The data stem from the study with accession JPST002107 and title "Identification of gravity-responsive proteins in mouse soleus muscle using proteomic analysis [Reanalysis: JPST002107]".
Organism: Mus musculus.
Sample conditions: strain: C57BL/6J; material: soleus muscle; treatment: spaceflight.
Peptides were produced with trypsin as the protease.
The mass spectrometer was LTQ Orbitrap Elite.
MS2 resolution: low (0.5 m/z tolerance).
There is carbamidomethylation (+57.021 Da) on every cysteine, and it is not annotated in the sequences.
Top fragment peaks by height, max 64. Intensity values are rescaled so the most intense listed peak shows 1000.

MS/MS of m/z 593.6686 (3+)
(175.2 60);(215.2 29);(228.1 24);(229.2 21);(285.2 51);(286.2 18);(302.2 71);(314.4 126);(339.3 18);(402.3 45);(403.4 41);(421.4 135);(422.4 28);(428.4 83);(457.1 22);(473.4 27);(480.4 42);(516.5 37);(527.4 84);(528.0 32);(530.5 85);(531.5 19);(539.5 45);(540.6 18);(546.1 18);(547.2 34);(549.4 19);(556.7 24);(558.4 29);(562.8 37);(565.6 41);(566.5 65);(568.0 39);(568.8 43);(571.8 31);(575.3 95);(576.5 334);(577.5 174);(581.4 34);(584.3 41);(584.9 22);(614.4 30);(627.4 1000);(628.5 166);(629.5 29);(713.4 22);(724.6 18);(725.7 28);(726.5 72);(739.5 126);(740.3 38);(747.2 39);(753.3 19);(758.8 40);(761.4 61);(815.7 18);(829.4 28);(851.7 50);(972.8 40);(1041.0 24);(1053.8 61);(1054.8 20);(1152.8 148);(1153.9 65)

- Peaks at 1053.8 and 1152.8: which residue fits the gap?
  Observed 99.0, residue mass 99.1, matched to valine (V).

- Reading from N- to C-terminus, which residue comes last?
  Residue: arginine (R).

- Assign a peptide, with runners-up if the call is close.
  WDPSKVNILVPGAGLGR
Estimated probability: 99%

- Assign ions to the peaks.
  y1+ = 175.2; y4+ = 402.3; y5+ = 473.4; y6+ = 530.5; y7+ = 627.4; y7++ = 314.4; y8+ = 726.5; y15++ = 739.5; b2+ = 302.2; b5+ = 614.4; b6+ = 713.4; b9+ = 1053.8; b9++ = 527.4; b10+ = 1152.8; b10++ = 576.5; y2-NH3+ = 215.2; y6+ 13C = 531.5; y7+ 13C = 628.5; b9+ 13C = 1054.8; b10+ 13C = 1153.9

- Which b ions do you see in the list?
  b2, b5, b6, b9 and b10.

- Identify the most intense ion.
  That's y7+ at m/z 627.4, in other words the last 7 residues (PGAGLGR), charge 1+.

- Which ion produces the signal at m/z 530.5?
  m/z 530.5 is labelled y6+, which refers to the last 6 residues (GAGLGR), charge 1+.

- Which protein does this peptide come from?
  Carnosine N-methyltransferase (Carnmt1, Q80UY1), residues 188 to 204.